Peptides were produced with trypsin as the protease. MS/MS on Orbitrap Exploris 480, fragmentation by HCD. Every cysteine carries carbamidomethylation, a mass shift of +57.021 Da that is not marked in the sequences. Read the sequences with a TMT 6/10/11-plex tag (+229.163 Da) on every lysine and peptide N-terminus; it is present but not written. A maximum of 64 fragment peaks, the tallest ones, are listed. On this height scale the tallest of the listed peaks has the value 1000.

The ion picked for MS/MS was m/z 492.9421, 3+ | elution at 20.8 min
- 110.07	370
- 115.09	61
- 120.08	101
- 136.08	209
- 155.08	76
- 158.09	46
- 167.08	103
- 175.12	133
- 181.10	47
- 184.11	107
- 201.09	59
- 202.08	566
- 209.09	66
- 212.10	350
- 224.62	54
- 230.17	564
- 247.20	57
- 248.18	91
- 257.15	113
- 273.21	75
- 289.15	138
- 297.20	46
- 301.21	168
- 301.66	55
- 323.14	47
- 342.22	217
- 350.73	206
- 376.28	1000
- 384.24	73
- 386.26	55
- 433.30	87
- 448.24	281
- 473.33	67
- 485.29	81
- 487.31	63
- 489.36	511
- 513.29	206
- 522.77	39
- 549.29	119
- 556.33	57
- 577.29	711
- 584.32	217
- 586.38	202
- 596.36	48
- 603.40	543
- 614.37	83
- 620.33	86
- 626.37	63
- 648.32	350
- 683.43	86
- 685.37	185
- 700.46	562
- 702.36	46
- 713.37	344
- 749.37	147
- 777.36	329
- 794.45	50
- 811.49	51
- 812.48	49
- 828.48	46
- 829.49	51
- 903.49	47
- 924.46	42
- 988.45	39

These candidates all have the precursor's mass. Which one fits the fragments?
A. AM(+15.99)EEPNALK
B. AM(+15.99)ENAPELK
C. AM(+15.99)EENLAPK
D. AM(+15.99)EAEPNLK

AM(+15.99)EAEPNLK (D). Matched b and y ions by option: 6 for A, 6 for B, 5 for C and 10 for D.

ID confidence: confident
Labelled peaks: 376.28 -> y1 +K, 489.36 -> y2 +L, 603.40 -> y3 +N, 700.46 -> y4 +P, 350.73 -> y4 2+, 301.21 -> b1 +A, 448.24 -> b2 +M(+15.99), 577.29 -> b3 +E, 648.32 -> b4 +A, 777.36 -> b5 +E, 586.38 -> y3-NH3, 683.43 -> y4-NH3, 342.22 -> y4-NH3 2+, 811.49 -> y5-H2O, 812.48 -> y5-NH3, 384.24 -> b2-CH4SO, 513.29 -> b3-CH4SO, 584.32 -> b4-CH4SO, 713.37 -> b5-CH4SO, 924.46 -> b7-CH4SO, 273.21 -> a1, 549.29 -> a3, 620.33 -> a4, 749.37 -> a5, 184.11 -> int PN-CO, 201.09 -> int EA, 212.10 -> int PN, 230.17 -> intact tag